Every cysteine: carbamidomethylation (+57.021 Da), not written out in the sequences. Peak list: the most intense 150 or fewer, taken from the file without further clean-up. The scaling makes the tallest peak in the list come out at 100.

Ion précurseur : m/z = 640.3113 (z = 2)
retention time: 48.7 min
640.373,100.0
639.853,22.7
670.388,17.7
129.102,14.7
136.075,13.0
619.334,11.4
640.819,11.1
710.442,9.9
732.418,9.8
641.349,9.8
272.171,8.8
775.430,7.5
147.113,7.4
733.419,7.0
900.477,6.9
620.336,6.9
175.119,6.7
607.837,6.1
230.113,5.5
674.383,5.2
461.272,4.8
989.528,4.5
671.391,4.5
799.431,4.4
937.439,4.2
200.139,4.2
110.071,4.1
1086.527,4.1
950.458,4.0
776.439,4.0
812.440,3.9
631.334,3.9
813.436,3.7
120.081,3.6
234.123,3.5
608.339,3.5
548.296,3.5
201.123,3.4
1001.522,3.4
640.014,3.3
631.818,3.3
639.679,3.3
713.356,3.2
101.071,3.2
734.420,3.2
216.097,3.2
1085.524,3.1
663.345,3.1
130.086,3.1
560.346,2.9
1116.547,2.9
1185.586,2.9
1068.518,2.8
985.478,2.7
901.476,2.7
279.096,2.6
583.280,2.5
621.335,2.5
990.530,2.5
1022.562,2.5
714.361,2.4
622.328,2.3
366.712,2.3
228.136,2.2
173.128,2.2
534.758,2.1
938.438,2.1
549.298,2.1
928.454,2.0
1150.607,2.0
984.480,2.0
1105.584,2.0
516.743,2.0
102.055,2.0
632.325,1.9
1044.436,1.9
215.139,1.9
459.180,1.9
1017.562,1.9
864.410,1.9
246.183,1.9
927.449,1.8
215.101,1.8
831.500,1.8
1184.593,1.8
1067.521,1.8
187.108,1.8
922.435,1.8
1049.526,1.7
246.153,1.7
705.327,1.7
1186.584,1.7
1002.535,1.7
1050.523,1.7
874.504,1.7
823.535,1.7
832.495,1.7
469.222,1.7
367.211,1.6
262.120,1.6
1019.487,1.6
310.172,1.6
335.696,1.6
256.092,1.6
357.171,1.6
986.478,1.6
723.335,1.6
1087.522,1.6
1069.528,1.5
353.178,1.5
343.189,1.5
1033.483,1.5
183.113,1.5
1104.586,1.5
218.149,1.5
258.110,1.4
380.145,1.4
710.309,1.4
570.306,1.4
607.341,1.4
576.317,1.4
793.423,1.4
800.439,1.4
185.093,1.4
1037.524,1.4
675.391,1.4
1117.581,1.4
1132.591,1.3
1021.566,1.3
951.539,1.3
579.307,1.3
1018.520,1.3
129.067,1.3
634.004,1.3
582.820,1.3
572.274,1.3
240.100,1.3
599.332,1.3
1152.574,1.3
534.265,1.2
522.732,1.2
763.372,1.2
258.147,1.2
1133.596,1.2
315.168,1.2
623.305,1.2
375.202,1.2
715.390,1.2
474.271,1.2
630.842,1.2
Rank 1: YN(+0.98)TTEPVVEAR (99%)
Chemical formula: C55H86N14O21; Calculated monoisotopic mass: 1278.6092 Da; Matched intensity: 14%; Cleavages seen: 9 of 10; Order not fixed by the main ion series: P6-V7
Matched peaks: {"175.119": "y1", "246.153": "y2", "375.202": "y3", "474.271": "y4", "670.388": "y6", "335.696": "y6++", "799.431": "y7", "900.477": "y8", "1001.522": "y9", "1116.547": "y10", "279.096": "b2", "380.145": "b3", "984.480": "y9-NH3", "102.055": "imm(E)", "136.075": "imm(Y)", "671.391": "y6 iso1", "800.439": "y7 iso1", "901.476": "y8 iso1"}

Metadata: Digestion: trypsin. Fragmentation was carried out by HCD, with Orbitrap Exploris 480 as the instrument.